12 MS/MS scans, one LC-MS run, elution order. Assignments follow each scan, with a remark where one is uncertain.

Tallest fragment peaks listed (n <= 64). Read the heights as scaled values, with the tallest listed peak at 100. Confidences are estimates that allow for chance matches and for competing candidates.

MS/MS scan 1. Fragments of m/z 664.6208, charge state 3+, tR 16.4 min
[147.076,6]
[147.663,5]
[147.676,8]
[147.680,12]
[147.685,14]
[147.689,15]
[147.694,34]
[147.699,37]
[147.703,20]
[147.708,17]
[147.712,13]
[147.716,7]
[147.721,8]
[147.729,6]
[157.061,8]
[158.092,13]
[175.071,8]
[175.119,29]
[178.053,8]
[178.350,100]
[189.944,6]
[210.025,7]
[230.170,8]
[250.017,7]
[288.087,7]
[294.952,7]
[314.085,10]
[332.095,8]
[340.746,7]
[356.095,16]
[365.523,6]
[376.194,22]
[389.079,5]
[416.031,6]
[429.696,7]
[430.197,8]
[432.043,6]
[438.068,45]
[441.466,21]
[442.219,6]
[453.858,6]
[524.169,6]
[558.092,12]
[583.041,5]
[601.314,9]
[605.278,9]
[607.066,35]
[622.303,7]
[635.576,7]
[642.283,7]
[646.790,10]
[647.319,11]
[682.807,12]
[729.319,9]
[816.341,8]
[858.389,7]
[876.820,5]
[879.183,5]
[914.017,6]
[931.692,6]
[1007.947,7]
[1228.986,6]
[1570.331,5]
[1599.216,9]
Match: unidentified

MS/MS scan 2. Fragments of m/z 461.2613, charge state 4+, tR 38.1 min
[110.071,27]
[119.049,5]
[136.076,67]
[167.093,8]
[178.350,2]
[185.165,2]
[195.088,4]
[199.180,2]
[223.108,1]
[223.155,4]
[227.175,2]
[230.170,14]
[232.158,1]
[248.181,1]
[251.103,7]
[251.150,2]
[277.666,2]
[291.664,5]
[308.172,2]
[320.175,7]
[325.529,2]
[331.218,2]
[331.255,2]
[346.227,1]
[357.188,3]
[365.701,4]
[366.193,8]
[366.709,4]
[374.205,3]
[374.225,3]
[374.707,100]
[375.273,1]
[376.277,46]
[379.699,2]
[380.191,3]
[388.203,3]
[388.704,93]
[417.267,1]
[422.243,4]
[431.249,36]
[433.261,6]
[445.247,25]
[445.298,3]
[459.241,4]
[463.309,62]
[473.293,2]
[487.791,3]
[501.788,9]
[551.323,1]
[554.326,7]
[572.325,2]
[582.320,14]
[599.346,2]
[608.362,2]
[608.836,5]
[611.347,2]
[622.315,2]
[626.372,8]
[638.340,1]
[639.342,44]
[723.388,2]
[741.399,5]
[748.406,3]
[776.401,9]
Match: no peptide assigned

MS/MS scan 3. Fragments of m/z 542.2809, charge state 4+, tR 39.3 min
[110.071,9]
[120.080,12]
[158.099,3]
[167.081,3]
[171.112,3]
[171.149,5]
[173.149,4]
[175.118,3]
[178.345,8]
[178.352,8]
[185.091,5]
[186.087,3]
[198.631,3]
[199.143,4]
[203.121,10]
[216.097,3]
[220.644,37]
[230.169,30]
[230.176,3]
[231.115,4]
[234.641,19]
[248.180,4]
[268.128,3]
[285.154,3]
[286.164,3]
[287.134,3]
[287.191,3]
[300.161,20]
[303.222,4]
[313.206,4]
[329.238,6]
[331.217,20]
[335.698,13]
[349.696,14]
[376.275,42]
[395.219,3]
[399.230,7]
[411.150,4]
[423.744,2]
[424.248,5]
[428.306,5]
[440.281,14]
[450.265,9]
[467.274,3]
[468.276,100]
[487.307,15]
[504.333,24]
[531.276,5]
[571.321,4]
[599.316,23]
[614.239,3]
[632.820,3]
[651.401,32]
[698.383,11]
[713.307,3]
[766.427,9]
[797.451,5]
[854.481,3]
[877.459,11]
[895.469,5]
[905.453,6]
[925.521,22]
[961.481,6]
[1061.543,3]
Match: no confident match

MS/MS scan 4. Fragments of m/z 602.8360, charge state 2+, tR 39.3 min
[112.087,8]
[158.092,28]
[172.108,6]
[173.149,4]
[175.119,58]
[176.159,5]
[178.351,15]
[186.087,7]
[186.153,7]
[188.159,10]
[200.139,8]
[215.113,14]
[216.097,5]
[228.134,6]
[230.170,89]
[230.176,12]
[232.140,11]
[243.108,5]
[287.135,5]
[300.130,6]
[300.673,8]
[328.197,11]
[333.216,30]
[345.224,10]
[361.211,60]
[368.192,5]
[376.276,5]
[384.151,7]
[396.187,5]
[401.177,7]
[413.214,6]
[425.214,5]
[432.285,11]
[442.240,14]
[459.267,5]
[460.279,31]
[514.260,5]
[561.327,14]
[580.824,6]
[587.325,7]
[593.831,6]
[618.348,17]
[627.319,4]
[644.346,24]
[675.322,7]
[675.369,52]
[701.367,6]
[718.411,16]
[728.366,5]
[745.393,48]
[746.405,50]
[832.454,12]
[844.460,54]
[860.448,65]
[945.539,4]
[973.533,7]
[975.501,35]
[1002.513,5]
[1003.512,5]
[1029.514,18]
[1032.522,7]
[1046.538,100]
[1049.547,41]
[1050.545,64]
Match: no confident match

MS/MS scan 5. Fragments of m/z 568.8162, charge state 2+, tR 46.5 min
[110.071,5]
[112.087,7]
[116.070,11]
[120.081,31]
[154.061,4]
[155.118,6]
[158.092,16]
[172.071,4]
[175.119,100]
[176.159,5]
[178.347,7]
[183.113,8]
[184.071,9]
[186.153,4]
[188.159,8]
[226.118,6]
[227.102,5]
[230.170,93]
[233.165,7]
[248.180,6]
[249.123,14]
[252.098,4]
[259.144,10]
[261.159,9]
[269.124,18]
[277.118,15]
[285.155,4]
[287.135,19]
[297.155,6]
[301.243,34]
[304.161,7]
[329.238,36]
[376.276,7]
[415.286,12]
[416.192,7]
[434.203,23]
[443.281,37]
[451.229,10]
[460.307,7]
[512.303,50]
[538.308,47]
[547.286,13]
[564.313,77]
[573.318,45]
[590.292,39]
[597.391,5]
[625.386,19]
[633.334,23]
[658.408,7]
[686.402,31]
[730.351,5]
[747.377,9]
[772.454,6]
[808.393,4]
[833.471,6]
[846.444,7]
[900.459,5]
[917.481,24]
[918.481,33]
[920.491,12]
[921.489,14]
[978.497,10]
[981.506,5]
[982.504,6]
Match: unidentified

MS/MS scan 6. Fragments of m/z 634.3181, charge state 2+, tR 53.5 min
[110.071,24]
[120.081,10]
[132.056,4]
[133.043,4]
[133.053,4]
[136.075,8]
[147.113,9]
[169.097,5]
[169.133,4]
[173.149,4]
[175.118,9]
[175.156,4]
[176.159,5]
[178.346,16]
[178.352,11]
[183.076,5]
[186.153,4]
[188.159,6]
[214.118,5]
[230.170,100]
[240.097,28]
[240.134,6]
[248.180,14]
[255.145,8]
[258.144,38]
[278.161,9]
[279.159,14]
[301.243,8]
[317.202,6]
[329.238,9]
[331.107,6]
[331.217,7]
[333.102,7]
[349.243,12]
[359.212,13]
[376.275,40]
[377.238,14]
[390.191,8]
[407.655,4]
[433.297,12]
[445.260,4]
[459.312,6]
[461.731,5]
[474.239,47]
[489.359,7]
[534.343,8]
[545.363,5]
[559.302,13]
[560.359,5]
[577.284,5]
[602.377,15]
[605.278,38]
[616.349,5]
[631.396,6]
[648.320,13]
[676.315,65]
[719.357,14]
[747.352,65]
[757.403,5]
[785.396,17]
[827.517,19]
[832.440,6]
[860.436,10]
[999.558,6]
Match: none found

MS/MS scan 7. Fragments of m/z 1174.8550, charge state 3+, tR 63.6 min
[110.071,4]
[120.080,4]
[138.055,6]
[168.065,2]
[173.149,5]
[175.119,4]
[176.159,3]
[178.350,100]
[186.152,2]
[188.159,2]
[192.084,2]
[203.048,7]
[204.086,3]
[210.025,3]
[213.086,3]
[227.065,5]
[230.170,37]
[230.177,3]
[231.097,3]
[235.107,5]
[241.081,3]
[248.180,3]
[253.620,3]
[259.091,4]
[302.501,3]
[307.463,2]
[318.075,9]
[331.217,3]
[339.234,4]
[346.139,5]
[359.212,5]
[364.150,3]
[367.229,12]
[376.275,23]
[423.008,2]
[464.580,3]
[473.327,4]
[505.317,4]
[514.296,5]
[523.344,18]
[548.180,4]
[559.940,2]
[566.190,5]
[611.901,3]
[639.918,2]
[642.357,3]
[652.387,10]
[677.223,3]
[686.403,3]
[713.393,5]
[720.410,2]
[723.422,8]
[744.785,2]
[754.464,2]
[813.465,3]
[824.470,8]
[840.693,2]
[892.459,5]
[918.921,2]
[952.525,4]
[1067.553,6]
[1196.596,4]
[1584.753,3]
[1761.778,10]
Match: unidentified

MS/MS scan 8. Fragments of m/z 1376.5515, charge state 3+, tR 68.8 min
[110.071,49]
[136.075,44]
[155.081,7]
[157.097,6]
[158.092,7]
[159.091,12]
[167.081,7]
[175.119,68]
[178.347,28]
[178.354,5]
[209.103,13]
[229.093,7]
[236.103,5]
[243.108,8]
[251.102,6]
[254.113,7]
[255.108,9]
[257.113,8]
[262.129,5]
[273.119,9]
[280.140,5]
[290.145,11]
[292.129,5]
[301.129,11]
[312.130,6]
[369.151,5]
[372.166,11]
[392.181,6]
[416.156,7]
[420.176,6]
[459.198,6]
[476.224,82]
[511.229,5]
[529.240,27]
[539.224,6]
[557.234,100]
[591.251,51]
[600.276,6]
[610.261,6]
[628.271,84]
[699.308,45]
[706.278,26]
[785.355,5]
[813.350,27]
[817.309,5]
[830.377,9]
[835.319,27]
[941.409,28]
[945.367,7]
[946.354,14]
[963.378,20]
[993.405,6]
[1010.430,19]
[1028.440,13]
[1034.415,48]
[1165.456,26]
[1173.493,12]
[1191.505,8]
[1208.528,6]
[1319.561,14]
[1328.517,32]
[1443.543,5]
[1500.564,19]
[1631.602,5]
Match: unidentified

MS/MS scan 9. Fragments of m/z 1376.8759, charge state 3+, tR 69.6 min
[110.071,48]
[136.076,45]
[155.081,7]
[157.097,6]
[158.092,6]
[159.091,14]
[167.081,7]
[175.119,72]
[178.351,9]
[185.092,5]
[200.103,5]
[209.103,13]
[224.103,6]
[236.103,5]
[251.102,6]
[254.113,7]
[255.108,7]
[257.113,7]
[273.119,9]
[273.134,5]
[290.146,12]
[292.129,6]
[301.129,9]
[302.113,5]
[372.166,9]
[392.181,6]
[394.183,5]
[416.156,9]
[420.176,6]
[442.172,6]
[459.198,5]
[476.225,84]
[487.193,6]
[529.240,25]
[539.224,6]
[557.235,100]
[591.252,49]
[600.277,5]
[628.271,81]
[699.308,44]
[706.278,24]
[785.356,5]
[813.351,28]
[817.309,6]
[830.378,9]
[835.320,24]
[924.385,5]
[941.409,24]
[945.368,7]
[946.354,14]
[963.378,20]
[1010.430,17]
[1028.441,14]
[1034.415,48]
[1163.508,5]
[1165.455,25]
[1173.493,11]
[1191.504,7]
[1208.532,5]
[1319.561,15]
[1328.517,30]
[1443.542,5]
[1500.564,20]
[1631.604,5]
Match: (+42.01)-VDYHAANQAYQYGP(+15.99)SSGGNGTGGGGGM(+15.99)GDYMAQEDDWDR
Chance of being right: 99%
Error: -3.3 ppm | Explained intensity: 86% | From protein: Non-muscle alpha-actinin 4 (Actn4, Q1A602)
Matched peaks: 110.071 (Imm-H), 136.076 (Imm-Y), 158.092 (y1-NH3), 159.091 (Imm-W), 175.119 (y1), 200.103 (internal QA), 209.103 (internal HA), 257.113 (b2), 273.119 (y2-NH3), 273.134 (internal YH-CO), 290.146 (y2), 292.129 (internal YQ), 301.129 (internal YH), 302.113 (internal DW), 372.166 (internal YHA), 392.181 (a3), 394.183 (internal HAAN), 416.156 (internal DYH), 420.176 (b3), 459.198 (y3-NH3), 476.225 (y3), 487.193 (internal DYHA), 529.240 (a4), 539.224 (b4-H2O), 557.235 (b4), 591.252 (y4), 600.277 (a5), 628.271 (b5), 699.308 (b6), 706.278 (y5), 785.356 (a7), 813.351 (b7), 817.309 (y6-H2O), 835.320 (y6), 924.385 (b8-NH3), 941.409 (b8), 945.368 (y7-H2O), 946.354 (y7-NH3), 963.378 (y7), 1034.415 (y8), 1165.455 (y9), 1328.517 (y10), 1443.542 (y11), 1500.564 (y12)

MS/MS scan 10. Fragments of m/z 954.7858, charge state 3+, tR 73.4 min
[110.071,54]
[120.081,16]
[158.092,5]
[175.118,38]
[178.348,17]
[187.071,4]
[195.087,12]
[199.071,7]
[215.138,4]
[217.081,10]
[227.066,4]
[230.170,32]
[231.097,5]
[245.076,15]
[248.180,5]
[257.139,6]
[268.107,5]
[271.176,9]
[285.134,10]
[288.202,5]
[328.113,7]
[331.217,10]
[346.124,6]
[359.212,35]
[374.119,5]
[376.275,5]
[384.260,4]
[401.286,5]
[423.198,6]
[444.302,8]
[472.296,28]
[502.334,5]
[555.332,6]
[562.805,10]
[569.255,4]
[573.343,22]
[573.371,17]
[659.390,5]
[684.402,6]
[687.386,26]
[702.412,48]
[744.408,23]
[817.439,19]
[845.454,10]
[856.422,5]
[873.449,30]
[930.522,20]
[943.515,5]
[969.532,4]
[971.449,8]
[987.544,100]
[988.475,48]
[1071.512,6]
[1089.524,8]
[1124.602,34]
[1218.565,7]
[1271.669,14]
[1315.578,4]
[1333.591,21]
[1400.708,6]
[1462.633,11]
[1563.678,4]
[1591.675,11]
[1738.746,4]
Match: unassigned

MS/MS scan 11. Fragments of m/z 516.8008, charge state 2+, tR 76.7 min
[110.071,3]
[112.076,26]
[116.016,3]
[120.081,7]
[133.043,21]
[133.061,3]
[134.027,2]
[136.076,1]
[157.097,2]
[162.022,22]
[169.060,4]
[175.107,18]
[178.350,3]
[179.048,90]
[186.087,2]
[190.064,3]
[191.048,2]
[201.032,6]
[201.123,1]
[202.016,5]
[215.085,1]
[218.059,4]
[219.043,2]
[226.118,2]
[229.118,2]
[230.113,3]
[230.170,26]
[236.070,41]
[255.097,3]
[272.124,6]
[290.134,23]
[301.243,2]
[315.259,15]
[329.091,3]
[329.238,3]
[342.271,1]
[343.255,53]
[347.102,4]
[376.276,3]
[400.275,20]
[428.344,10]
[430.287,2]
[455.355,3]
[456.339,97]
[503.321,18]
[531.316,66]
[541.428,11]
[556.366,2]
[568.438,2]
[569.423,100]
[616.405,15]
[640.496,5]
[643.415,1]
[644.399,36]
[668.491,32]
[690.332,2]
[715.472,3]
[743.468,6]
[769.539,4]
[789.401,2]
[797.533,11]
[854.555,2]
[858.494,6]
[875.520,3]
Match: no peptide assigned

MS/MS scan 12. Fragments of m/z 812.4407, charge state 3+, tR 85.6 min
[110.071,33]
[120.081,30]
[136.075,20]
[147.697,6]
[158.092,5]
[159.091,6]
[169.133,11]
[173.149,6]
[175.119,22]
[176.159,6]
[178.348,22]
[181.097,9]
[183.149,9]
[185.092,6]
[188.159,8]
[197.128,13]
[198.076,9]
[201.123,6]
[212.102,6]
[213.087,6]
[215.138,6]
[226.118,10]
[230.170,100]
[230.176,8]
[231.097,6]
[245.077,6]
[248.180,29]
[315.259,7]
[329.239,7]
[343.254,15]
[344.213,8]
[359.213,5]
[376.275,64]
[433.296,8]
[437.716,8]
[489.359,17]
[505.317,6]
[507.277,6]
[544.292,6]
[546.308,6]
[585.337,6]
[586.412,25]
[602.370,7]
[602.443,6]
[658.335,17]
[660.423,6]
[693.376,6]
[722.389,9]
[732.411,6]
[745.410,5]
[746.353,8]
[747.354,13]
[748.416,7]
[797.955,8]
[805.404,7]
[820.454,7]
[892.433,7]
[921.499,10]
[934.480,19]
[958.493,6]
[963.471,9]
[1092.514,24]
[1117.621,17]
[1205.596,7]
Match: (+229.16)-ENANFSAELLPVTC(+57.02)GNLK(+229.16)
Chance of being right: 90%
Error: +2.9 ppm | Explained intensity: 41% | From protein: Sp140 nuclear body protein (Sp140, Q6NSQ5)
Matched peaks: 120.081 (Imm-F), 230.170 (cleaved tag), 359.213 (b1), 376.275 (y1), 489.359 (y2), 544.292 (b3), 658.335 (b4), 660.423 (y4), 805.404 (b5), 820.454 (y5), 892.433 (b6), 921.499 (y6), 963.471 (b7), 1092.514 (b8), 1117.621 (y8), 1205.596 (b9)

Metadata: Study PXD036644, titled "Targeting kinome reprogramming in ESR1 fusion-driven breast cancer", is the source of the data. The study's record names Homo sapiens and Mus musculus. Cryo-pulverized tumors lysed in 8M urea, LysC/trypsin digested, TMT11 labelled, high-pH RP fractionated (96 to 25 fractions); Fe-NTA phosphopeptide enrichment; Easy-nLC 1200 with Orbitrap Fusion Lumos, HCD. Experimental condition: material: patient-derived xenograft tumor; clinical group: ER-positive breast cancer; fraction: 04. The peptides result from digestion with trypsin. MS/MS fragmentation: HCD.